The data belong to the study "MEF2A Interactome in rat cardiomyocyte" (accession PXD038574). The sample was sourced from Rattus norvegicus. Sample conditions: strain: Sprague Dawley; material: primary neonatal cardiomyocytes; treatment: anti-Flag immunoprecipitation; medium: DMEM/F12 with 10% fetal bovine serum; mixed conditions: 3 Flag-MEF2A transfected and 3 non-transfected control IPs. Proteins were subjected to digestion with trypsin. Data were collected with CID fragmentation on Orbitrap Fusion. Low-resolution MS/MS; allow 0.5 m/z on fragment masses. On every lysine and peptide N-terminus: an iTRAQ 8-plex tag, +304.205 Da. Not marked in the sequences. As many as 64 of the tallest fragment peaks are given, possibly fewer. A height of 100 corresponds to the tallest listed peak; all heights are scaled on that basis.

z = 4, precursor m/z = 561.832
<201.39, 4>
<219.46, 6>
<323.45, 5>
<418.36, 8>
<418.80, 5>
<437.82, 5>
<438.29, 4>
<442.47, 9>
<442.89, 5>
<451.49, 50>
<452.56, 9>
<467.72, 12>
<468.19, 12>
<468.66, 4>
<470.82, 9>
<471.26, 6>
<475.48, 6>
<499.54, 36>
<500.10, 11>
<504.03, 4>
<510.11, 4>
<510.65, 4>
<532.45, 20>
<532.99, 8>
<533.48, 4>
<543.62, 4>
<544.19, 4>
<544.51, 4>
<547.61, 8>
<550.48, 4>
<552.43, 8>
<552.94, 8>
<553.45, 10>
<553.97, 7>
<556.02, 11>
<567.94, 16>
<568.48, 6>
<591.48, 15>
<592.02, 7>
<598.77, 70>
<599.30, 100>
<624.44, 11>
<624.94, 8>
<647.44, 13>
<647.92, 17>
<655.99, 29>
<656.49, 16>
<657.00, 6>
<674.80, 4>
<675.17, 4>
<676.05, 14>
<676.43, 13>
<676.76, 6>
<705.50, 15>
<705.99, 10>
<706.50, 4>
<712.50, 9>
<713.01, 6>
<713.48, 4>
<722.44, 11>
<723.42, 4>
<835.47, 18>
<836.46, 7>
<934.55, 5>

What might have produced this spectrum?
TNSDIVEALNKK, confident

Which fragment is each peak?
mz,ion
451.49,y1
442.47,y2++
499.54,y3++
556.02,y4++
591.48,y5++
655.99,y6++
470.82,y7+++
722.44,b4
835.47,b5
934.55,b6
468.19,b6++
532.45,b7++
567.94,b8++
624.44,b9++
705.50,y7++ or b4-NH3
452.56,y1 iso1
723.42,b4 iso1
836.46,b5 iso1